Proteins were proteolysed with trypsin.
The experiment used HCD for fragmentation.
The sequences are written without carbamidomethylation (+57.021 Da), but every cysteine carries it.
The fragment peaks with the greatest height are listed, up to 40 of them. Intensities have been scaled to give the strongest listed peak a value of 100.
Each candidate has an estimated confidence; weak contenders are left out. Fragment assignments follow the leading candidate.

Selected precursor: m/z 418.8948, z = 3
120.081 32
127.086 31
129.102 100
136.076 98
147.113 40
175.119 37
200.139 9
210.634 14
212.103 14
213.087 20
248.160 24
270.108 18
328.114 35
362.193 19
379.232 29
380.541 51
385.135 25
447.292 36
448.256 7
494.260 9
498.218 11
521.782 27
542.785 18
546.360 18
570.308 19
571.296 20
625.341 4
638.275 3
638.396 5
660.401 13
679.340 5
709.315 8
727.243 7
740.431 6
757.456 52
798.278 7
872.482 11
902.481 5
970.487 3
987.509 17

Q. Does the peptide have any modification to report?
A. No, none to report.

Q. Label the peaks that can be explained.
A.
mz,ion
147.113,y1
248.160,y2
447.292,y4
546.360,y5
660.401,y6
757.456,y7
379.232,y7^2+
872.482,y8
987.509,y9
494.260,y9^2+
542.785,y10^2+
362.193,y10^3+
571.296,y11^2+
498.218,b5
709.315,b7
129.102,y1-H2O
740.431,y7-NH3
970.487,y9-NH3
270.108,internal GPD
328.114,internal PDD
385.135,internal GPDD
638.275,internal PDDPNV

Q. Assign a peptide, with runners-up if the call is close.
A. LGPDDPNVAKTK - confident